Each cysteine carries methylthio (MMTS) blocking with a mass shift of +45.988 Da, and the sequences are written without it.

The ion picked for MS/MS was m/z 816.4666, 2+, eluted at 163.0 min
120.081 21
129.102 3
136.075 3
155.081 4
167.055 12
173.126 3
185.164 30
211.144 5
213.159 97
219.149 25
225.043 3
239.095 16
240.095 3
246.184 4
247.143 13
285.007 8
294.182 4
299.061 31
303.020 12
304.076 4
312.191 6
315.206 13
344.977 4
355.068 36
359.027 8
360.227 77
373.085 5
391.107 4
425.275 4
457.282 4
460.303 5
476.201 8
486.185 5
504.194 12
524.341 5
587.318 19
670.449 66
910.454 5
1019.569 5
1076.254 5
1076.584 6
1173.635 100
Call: IVFVPGCSIPLTIVK
Posterior probability: 99%
PTMs: only the fixed ones
Elemental formula: C77H130N16O18S2
Monoisotopic mass: 1630.9190 Da
Precursor error: -0.2 ppm
Intensity explained: 73%
Backbone bonds with an ion: 7 of 14
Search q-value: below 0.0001
Order taken from the database: I1-V2, C7-I9, P10-I13, V14-K15
Peaks accounted for: 120.081 = immonium F, 129.102 = y1-H2O, 155.081 = internal-PG, 185.164 = a2, 211.144 = internal-IP, 213.159 = b2, 219.149 = internal-VF-CO, 246.184 = y2, 247.143 = internal-VF, 294.182 = internal-PLT-H2O, 304.076 = internal-PGC, 312.191 = internal-PLT, 360.227 = b3, 391.107 = internal-PGCS, 425.275 = internal-IPLT, 504.194 = internal-PGCSI, 524.341 = internal-PLTIV, 587.318 = y11^2+, 670.449 = y6, 1019.569 = y9, 1076.584 = y10, 1173.635 = y11

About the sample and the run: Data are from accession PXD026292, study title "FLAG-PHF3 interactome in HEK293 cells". Biological source: Homo sapiens. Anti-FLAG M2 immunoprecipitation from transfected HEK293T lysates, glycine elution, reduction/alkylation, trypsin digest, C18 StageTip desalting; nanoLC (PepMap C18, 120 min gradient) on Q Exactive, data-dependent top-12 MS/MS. The sample: strain: HEK293T; material: cells (anti-FLAG immunoprecipitate); time: 48 h after transfection; extract: glycine eluate, trypsin digest. Protein cleavage by trypsin. Setup: Q Exactive, HCD.